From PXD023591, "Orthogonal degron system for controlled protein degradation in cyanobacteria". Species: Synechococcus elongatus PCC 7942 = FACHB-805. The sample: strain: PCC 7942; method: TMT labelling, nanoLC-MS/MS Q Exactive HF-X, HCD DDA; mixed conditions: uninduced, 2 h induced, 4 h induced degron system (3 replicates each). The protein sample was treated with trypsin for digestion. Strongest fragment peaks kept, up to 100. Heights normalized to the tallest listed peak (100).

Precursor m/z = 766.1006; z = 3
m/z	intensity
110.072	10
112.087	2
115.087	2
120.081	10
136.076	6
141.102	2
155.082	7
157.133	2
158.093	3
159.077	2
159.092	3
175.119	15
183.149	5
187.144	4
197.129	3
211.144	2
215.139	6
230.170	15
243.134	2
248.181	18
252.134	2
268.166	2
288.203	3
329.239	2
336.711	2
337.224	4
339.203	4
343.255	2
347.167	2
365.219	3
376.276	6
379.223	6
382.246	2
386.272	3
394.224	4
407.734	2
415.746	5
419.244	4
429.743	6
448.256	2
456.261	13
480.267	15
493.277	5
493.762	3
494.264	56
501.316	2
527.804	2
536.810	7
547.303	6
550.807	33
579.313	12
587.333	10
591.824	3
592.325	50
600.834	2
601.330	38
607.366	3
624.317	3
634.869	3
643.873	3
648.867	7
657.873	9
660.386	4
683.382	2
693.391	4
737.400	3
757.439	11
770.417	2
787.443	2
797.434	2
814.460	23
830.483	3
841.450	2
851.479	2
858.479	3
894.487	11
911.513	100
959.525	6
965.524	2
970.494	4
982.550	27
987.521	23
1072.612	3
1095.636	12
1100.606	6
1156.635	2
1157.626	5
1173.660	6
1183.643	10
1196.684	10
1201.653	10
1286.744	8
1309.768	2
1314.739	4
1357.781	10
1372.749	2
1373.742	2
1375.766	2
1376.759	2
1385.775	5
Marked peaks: [(175.119, "y1"), (288.203, "y2"), (419.244, "y3"), (547.303, "y4"), (660.386, "y5"), (757.439, "y6"), (379.223, "y6 2+"), (814.460, "y7"), (407.734, "y7 2+"), (911.513, "y8"), (456.261, "y8 2+"), (982.550, "y9"), (1095.636, "y10"), (1196.684, "y11"), (1309.768, "y12"), (386.272, "b1"), (787.443, "b5"), (394.224, "b5 2+"), (858.479, "b6"), (429.743, "b6 2+"), (987.521, "b7"), (494.264, "b7 2+"), (1100.606, "b8"), (550.807, "b8 2+"), (1201.653, "b9"), (601.330, "b9 2+"), (1314.739, "b10"), (657.873, "b10 2+"), (1385.775, "b11"), (693.391, "b11 2+"), (158.093, "y1-NH3"), (797.434, "y7-NH3"), (894.487, "y8-NH3"), (965.524, "y9-NH3"), (683.382, "b4-NH3"), (841.450, "b6-NH3"), (970.494, "b7-NH3"), (1183.643, "b9-H2O"), (592.325, "b9-H2O 2+"), (648.867, "b10-H2O 2+"), (830.483, "a6"), (959.525, "a7"), (1072.612, "a8"), (1173.660, "a9"), (1286.744, "a10"), (1357.781, "a11"), (155.082, "int PG"), (159.077, "int SA"), (183.149, "int PL-CO"), (187.144, "int LT-CO"), (197.129, "int LT-H2O"), (211.144, "int PL"), (215.139, "int LT"), (243.134, "int EL"), (252.134, "int PGP"), (268.166, "int GPL"), (339.203, "int PLQ"), (365.219, "int PGPL"), (493.277, "int PGPLQ"), (624.317, "int PGPLQM"), (112.087, "imm(R-NH3)"), (159.092, "imm(W)"), (230.170, "intact tag")]
Proposed sequence: [TMT6plex]-RGAWSAELTLAPGPLQMLR (99%)
PTMs: a TMT 6/10/11-plex tag on the N-terminus
Monoisotopic mass: 2295.2724 Da
Precursor mass error: +3.3 ppm
Protein match: 3-isopropylmalate dehydratase small subunit (Synpcc7942_2548, Q31K41)